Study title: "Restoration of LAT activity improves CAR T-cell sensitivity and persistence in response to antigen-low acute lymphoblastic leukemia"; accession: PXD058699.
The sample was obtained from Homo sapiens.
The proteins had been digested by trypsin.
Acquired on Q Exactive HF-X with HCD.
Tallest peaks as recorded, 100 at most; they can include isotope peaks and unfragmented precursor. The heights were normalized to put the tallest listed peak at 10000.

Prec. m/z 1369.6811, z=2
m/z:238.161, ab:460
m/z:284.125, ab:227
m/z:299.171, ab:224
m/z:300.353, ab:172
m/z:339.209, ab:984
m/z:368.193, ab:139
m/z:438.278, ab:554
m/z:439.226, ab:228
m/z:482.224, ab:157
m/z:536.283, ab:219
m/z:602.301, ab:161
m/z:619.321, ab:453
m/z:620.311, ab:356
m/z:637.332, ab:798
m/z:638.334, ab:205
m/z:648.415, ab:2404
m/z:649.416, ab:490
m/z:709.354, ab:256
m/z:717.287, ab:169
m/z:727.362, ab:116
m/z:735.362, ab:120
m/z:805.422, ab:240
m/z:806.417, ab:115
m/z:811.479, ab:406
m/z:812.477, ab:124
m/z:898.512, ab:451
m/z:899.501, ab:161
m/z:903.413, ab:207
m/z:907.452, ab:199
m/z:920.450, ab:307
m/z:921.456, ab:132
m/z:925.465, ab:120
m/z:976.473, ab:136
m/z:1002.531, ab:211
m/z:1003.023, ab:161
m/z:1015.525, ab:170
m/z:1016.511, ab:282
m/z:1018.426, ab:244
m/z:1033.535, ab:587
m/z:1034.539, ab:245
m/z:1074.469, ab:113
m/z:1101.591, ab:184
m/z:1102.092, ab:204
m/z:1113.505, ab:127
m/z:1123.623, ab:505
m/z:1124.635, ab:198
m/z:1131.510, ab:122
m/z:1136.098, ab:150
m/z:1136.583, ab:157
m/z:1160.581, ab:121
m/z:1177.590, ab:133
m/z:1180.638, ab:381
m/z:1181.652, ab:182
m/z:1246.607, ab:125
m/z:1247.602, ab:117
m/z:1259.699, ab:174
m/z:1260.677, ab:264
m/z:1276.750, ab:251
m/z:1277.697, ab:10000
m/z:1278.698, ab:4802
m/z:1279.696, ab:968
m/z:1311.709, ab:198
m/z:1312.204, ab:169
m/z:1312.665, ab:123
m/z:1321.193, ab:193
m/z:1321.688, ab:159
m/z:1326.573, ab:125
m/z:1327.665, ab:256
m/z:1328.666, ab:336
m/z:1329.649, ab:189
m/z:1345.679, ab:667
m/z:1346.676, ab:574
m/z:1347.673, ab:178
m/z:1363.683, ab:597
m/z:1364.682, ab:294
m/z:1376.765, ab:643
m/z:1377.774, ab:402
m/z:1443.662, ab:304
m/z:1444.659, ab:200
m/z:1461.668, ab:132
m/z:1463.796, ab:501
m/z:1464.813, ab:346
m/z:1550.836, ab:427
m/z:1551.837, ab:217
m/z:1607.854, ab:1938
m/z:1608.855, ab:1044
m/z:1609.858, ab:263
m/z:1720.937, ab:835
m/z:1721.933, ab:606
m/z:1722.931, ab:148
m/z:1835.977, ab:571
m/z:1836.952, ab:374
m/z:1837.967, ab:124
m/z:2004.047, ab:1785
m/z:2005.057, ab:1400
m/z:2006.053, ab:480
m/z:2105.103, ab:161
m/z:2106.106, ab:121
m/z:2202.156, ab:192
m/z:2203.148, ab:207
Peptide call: ANLAS[Phospho]PTPADIGSSVPGPQSYPIVTGR[Label:13C(6)] (prob. 0.99)
Calculated mass: 2737.3420 Da; Error: +2.1 ppm; Matched intensity: 82%; Protein match: Paired box protein Pax-5 (PAX5, Q02548); Observed mass: 2737.348 Da; Residues whose order the peaks leave open: A1-L3, A4-S5, P8-A9, P18-Q19, P22-I23, G26-R27
Ions assigned: 238.161 y2, 284.125 PAD internal, 299.171 b3, 339.209 y3, 438.278 y4, 482.224 PTPAD internal, 536.283 b6-98, 637.332 b7-98, 638.334 b7-98 isotope, 648.415 y6, 649.416 y6 isotope, 805.422 b9-98, 811.479 y7, 812.477 y7 isotope, 898.512 y8, 920.450 b10-98, 921.456 b10-98 isotope, 1002.531 y20^2+, 1018.426 b10, 1033.535 b11-98, 1034.539 b11-98 isotope, 1101.591 y22^2+, 1102.092 y22^2+ isotope, 1113.505 b11-18, 1123.623 y10, 1124.635 y10 isotope, 1131.510 b11, 1136.098 y23-98^2+, 1177.590 b13-98, 1180.638 y11, 1181.652 y11 isotope, 1260.677 y12-17, 1277.697 y12, 1278.698 y12 isotope, 1279.696 y12 2nd isotope, 1363.683 b15-98, 1364.682 b15-98 isotope, 1376.765 y13, 1377.774 y13 isotope, 1443.662 b15-18, 1444.659 b15-18 isotope, 1461.668 b15, 1463.796 y14, 1550.836 y15, 1551.837 y15 isotope, 1607.854 y16, 1608.855 y16 isotope, 1609.858 y16 2nd isotope, 1720.937 y17, 1721.933 y17 isotope, 1722.931 y17 2nd isotope, 1835.977 y18, 2004.047 y20, 2005.057 y20 isotope, 2006.053 y20 2nd isotope, 2105.103 y21, 2106.106 y21 isotope, 2202.156 y22, 2203.148 y22 isotope